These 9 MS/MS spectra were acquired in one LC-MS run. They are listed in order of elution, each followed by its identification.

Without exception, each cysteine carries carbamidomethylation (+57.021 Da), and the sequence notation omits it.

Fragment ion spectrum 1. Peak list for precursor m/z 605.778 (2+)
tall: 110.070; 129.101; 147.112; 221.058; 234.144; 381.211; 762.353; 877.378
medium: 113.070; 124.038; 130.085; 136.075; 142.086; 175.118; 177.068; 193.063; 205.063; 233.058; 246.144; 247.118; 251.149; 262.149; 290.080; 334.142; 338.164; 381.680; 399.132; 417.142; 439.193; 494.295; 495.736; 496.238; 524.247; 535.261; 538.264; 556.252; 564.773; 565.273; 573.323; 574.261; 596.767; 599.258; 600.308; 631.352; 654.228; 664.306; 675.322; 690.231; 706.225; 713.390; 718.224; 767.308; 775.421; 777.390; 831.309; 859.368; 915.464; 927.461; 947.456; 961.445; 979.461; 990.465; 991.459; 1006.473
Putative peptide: QASM[+15.9949]IEVM[+15.9949]NR (confidence 0.90)
Explained intensity: 10%
Species: Flavobacterium johnsoniae
Precursor neutral mass: 1209.541 Da
Residues the ladder does not order: Q1-M4, V7-N9
Ions assigned:
175.118  y(1)
535.261  y(4)
664.306  y(5)
777.390  y(6)
600.308  y(5)-CH4SO
713.390  y(6)-CH4SO
947.456  y(8)-CH4SO
417.142  b(4)-NH3
596.767  precursor-H2O++

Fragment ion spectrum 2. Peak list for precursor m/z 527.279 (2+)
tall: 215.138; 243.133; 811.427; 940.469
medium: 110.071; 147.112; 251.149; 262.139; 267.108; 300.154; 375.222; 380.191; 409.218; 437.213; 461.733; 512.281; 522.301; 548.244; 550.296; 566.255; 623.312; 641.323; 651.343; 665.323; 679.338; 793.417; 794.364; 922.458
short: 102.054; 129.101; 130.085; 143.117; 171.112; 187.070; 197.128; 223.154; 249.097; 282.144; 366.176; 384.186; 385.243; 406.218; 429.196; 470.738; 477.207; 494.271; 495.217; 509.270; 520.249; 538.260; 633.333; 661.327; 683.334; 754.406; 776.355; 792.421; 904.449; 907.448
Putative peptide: IEGLEHIDK (confidence 0.99)
Explained intensity: 83%
Species: Flavobacterium johnsoniae
Precursor neutral mass: 1052.543 Da
Residues the ladder does not order: none
Ions assigned:
147.112  y(1)
262.139  y(2)
375.222  y(3)
512.281  y(4)
641.323  y(5)
754.406  y(6)
811.427  y(7)
406.218  y(7)++
940.469  y(8)
470.738  y(8)++
243.133  b(2)
300.154  b(3)
679.338  b(6)
792.421  b(7)
907.448  b(8)
129.101  y(1)-H2O
130.085  y(1)-NH3
494.271  y(4)-H2O
623.312  y(5)-H2O
793.417  y(7)-H2O
922.458  y(8)-H2O
461.733  y(8)-H2O++
282.144  b(3)-H2O
661.327  b(6)-H2O
215.138  a(2)
651.343  a(6)
143.117  GL-CO internal
171.112  GL internal
187.070  EG internal
223.154  HI-CO internal
249.097  EH-H2O internal
251.149  HI internal
267.108  EH internal
366.176  HID internal
380.191  LEH internal
429.196  EGLE internal
437.213  GLEH internal
495.217  EHID internal
102.054  E immonium
110.071  H immonium

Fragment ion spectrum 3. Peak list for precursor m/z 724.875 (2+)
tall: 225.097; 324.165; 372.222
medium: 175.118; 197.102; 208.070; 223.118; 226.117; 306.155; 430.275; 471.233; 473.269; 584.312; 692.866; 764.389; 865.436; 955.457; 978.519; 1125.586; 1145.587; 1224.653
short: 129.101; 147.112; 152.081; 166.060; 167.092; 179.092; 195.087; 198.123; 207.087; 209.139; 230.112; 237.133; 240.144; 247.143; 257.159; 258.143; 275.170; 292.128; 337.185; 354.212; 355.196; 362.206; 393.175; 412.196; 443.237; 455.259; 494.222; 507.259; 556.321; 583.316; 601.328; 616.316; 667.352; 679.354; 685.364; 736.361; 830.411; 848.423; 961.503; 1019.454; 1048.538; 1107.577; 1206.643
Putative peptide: SHVFITYQTPQK (confidence 0.99)
Explained intensity: 74%
Species: Flavobacterium johnsoniae
Precursor neutral mass: 1447.735 Da
Residues the ladder does not order: S1-H2
Ions assigned:
147.112  y(1)
275.170  y(2)
372.222  y(3)
473.269  y(4)
601.328  y(5)
764.389  y(6)
865.436  y(7)
978.519  y(8)
1125.586  y(9)
1224.653  y(10)
225.097  b(2)
324.165  b(3)
471.233  b(4)
584.312  b(5)
685.364  b(6)
848.423  b(7)
129.101  y(1)-H2O
257.159  y(2)-H2O
258.143  y(2)-NH3
354.212  y(3)-H2O
355.196  y(3)-NH3
455.259  y(4)-H2O
583.316  y(5)-H2O
1107.577  y(9)-H2O
1206.643  y(10)-H2O
207.087  b(2)-H2O
306.155  b(3)-H2O
667.352  b(6)-H2O
830.411  b(7)-H2O
197.102  a(2)
443.237  a(4)
556.321  a(5)
198.123  PQ-CO internal
209.139  HV-CO internal
226.117  PQ internal
230.112  QT internal
237.133  HV internal
247.143  VF internal
292.128  YQ internal
362.206  FIT internal
393.175  TYQ internal
494.222  TYQT internal

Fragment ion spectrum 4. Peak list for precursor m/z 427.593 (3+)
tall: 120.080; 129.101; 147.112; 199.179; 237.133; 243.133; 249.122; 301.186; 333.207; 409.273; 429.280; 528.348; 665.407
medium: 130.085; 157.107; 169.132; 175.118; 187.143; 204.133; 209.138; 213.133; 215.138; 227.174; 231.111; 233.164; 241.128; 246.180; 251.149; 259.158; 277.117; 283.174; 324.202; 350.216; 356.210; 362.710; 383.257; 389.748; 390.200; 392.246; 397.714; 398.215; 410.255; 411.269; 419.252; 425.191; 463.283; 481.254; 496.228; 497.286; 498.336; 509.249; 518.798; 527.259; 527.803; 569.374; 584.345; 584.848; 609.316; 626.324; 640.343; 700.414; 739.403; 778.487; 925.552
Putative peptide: IIEFLHVKPGK (confidence 0.99)
Explained intensity: 68%
Species: Flavobacterium johnsoniae
Precursor neutral mass: 1279.757 Da
Residues the ladder does not order: none
Ions assigned:
147.112  y(1)
204.133  y(2)
301.186  y(3)
429.280  y(4)
528.348  y(5)
665.407  y(6)
333.207  y(6)++
778.487  y(7)
389.748  y(7)++
925.552  y(8)
463.283  y(8)++
527.803  y(9)++
584.345  y(10)++
227.174  b(2)
129.101  y(1)-H2O
130.085  y(1)-NH3
283.174  y(3)-H2O
411.269  y(4)-H2O
518.798  y(9)-H2O++
199.179  a(2)
209.138  HV-CO internal
215.138  IE-CO internal
237.133  HV internal
243.133  IE internal
249.122  EF-CO internal
251.149  LH internal
277.117  EF internal
350.216  LHV internal
390.200  IEF internal
398.215  FLH internal
497.286  FLHV internal
527.259  EFLH internal
120.080  F immonium
584.848  y(10)++ M+1

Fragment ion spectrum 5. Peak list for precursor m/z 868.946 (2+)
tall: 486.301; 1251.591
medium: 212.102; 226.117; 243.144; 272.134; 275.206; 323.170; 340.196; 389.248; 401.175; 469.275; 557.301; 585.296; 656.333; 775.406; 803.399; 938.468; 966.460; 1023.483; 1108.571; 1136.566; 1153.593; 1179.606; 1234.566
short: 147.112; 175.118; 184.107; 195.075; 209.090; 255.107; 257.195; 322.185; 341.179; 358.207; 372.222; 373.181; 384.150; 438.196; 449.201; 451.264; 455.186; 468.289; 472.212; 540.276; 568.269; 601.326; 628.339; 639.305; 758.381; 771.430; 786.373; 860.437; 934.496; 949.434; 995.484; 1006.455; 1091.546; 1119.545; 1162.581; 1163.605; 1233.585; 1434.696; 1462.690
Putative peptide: RDEAIAFYGLDPNKK (confidence 0.99)
Explained intensity: 83%
Species: Flavobacterium johnsoniae
Precursor neutral mass: 1735.877 Da
Residues the ladder does not order: R1-D2
Ions assigned:
147.112  y(1)
275.206  y(2)
389.248  y(3)
486.301  y(4)
601.326  y(5)
771.430  y(7)
934.496  y(8)
272.134  b(2)
401.175  b(3)
472.212  b(4)
585.296  b(5)
656.333  b(6)
803.399  b(7)
966.460  b(8)
1023.483  b(9)
1136.566  b(10)
1251.591  b(11)
1462.690  b(13)
257.195  y(2)-H2O
372.222  y(3)-NH3
468.289  y(4)-H2O
469.275  y(4)-NH3
255.107  b(2)-NH3
384.150  b(3)-NH3
455.186  b(4)-NH3
568.269  b(5)-NH3
639.305  b(6)-NH3
786.373  b(7)-NH3
949.434  b(8)-NH3
1006.455  b(9)-NH3
1119.545  b(10)-NH3
1233.585  b(11)-H2O
1234.566  b(11)-NH3
373.181  a(3)
557.301  a(5)
628.339  a(6)
775.406  a(7)
938.468  a(8)
995.484  a(9)
1108.571  a(10)
1434.696  a(13)
860.437  precursor-NH3++
184.107  PN-CO internal
212.102  PN internal
243.144  NK internal
340.196  PNK internal
449.201  YGLD internal

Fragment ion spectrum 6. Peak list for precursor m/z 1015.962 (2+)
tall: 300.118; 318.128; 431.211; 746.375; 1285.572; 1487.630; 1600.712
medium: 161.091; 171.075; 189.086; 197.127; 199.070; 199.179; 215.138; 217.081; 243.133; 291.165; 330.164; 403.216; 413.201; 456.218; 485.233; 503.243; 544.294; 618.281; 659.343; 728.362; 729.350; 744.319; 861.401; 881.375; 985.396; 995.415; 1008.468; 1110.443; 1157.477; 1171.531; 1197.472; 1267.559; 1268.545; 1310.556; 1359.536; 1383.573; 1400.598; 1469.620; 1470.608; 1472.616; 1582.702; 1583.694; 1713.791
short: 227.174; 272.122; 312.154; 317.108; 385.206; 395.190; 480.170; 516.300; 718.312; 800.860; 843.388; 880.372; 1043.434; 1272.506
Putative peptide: TSEIISDNYFDSRPDGSK (confidence 0.99)
Explained intensity: 81%
Species: Flavobacterium johnsoniae
Precursor neutral mass: 2029.909 Da
Residues the ladder does not order: T1-S2, D7-N8, P14-D15, G16-K18
Ions assigned:
291.165  y(3)
503.243  y(5)
659.343  y(6)
746.375  y(7)
861.401  y(8)
1008.468  y(9)
1171.531  y(10)
1400.598  y(12)
1487.630  y(13)
744.319  y(13)++
1600.712  y(14)
800.860  y(14)++
1713.791  y(15)
189.086  b(2)
318.128  b(3)
431.211  b(4)
544.294  b(5)
485.233  y(5)-H2O
728.362  y(7)-H2O
729.350  y(7)-NH3
843.388  y(8)-H2O
1383.573  y(12)-NH3
1469.620  y(13)-H2O
1470.608  y(13)-NH3
1582.702  y(14)-H2O
1583.694  y(14)-NH3
171.075  b(2)-H2O
300.118  b(3)-H2O
413.201  b(4)-H2O
161.091  a(2)
403.216  a(4)
516.300  a(5)
199.070  SE-H2O internal
199.179  II-CO internal
215.138  EI-CO internal
217.081  SE internal
227.174  II internal
243.133  EI internal
312.154  SEI-H2O internal
317.108  SDN internal
330.164  SEI internal
456.218  DSRP internal
480.170  SDNY internal

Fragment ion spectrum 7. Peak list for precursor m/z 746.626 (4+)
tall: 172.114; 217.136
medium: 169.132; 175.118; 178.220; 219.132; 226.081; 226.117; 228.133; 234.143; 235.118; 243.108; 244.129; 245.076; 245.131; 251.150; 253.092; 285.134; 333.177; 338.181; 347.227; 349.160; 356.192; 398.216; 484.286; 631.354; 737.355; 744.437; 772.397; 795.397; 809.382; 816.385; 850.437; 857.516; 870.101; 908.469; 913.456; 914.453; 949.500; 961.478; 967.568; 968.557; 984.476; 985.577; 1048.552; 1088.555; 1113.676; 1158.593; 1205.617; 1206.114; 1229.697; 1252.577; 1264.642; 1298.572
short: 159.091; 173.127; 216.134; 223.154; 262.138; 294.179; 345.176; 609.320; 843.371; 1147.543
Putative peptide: MLNQSPHNSIEIDEFDKQILFHLSK (confidence 0.90)
Explained intensity: 59%
Species: Flavobacterium johnsoniae
Precursor neutral mass: 2982.475 Da
Residues the ladder does not order: M1-L2, N3-S5, P6-H7, N8-D16, S24-K25
Ions assigned:
234.143  y(2)
347.227  y(3)
484.286  y(4)
631.354  y(5)
744.437  y(6)
857.516  y(7)
985.577  y(8)
1113.676  y(9)
1088.555  y(18)++
1205.617  y(20)++
245.131  b(2)
216.134  y(2)-H2O
967.568  y(8)-H2O
968.557  y(8)-NH3
217.136  a(2)
223.154  HL-CO internal
228.133  LN internal
235.118  PH internal
243.108  NQ internal
244.129  DK internal
245.076  DE internal
251.150  HL internal
285.134  FH internal
338.181  HLS internal
349.160  PHN internal
356.192  LNQ internal
398.216  LFH internal
1206.114  y(20)++ M+1

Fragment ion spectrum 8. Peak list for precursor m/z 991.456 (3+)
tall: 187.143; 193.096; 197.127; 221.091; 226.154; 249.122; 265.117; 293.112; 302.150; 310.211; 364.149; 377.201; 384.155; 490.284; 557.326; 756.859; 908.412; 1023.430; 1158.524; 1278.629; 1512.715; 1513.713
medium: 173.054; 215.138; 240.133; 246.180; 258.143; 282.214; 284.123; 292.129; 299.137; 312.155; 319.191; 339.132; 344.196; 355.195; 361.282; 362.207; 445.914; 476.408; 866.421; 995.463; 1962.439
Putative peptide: GYYEATFLTIADDPKEYENFDITEK (confidence 0.90)
Explained intensity: 46%
Species: Flavobacterium johnsoniae
Precursor neutral mass: 2971.346 Da
Residues the ladder does not order: G1-Y2, E4-D13, P14-E16, N19-D21, T23-K25
Ions assigned:
377.201  y(3)
490.284  y(4)
866.421  y(7)
995.463  y(8)
1158.524  y(9)
1512.715  y(12)
756.859  y(12)++
221.091  b(2)
384.155  b(3)
258.143  y(2)-H2O
193.096  a(2)
344.196  TFL-H2O internal
355.195  PKE internal
362.207  TFL internal
364.149  YEA internal
1513.713  y(12) M+1

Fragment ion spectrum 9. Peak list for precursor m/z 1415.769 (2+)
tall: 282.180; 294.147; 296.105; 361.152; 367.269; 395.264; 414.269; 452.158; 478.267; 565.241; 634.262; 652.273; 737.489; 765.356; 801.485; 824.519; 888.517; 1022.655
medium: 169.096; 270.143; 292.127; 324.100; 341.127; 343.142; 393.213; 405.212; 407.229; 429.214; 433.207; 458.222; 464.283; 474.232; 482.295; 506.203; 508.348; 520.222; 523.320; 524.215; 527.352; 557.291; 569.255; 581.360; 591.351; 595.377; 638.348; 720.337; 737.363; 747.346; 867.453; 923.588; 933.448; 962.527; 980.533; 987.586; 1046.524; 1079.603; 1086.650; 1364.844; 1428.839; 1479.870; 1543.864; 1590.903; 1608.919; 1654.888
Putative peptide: SLCYQLPALIQDGTAIVVSPLIALM[+15.9949]K (confidence 0.99)
Explained intensity: 73%
Species: Flavobacterium johnsoniae
Precursor neutral mass: 2829.523 Da
Residues the ladder does not order: S1-C3, P7-A8, I10-Q11, G13-I16, P20-L21, M25-K26
Ions assigned:
294.147  y(2)
407.229  y(3)
478.267  y(4)
591.351  y(5)
801.485  y(7)
888.517  y(8)
987.586  y(9)
1086.650  y(10)
1428.839  y(14)
1543.864  y(15)
361.152  b(3)
524.215  b(4)
652.273  b(5)
765.356  b(6)
933.448  b(8)
1046.524  b(9)
414.269  y(4)-CH4SO
527.352  y(5)-CH4SO
737.489  y(7)-CH4SO
824.519  y(8)-CH4SO
923.588  y(9)-CH4SO
1022.655  y(10)-CH4SO
1364.844  y(14)-CH4SO
1479.870  y(15)-CH4SO
1654.888  y(16)-NH3
343.142  b(3)-H2O
506.203  b(4)-H2O
634.262  b(5)-H2O
747.346  b(6)-H2O
737.363  a(6)
282.180  LPA internal
395.264  LPAL internal
405.212  YQL internal
452.158  CYQ internal
508.348  PLIAL internal
523.320  PALIQ internal
565.241  LCYQ internal
638.348  PALIQD internal

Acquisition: The sample originates from Flavobacterium johnsoniae UW101. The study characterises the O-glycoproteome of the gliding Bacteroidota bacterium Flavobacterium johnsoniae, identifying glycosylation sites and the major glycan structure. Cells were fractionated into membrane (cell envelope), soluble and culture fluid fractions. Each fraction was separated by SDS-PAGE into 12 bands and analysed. Recorded for this sample: strain: UW101; material: soluble fraction; extract: SDS-PAGE gel bands, trypsin digest. The digest was prepared with trypsin. Recorded on Orbitrap Fusion Lumos.